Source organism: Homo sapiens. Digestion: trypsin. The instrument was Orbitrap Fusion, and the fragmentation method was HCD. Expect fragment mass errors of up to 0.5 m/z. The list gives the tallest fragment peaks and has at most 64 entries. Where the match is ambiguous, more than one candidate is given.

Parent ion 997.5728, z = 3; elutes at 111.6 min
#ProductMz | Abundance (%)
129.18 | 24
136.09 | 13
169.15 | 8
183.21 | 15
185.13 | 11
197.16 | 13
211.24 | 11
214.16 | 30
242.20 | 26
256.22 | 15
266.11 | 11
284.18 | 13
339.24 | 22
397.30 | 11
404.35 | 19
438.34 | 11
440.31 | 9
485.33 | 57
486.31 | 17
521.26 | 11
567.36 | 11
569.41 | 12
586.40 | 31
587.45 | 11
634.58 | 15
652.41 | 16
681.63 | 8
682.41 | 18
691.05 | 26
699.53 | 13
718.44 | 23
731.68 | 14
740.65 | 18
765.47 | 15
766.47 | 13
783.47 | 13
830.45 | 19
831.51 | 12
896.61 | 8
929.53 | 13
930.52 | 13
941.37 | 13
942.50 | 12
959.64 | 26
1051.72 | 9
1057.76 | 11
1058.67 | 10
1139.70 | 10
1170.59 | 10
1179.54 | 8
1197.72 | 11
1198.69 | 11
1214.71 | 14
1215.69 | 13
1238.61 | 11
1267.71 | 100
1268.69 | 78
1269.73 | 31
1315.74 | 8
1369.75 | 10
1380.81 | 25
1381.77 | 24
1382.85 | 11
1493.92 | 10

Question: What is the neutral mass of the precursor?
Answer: First m/z − 1.00728, then × 3: 2989.697 Da.

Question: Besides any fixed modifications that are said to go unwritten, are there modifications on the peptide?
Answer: No, none to report.

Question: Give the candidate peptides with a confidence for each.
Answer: QLPEKYSLPASPSVILPIQVMLTPLQK
Reliability: 99%
Lower-ranked matches: none

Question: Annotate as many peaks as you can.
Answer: 1267.71 (y11); 1268.69 (y11 isotope); 485.33 (y4); 586.40 (y5); 214.16 (a2); 242.20 (b2); 691.05 (b13-H2O++ or y12++); 1380.81 (y12); 129.18 (y1-H2O); 1381.77 (y12 isotope); 339.24 (b3); 830.45 (y7); 682.41 (y6-NH3); 740.65 (b14-H2O++); 486.31 (y4 isotope); 634.58 (y11++); 1214.71 (b11); 929.53 (y8); 699.53 (y6); 1215.69 (b11 isotope); 136.09 (immonium Y); 831.51 (y7 isotope); 587.45 (y5 isotope); 1057.76 (y9); 1170.59 (y10); 1493.92 (y13); 1058.67 (y9 isotope); 440.31 (a4); 681.63 (y6-H2O)

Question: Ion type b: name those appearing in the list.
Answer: b2, b3 and b11.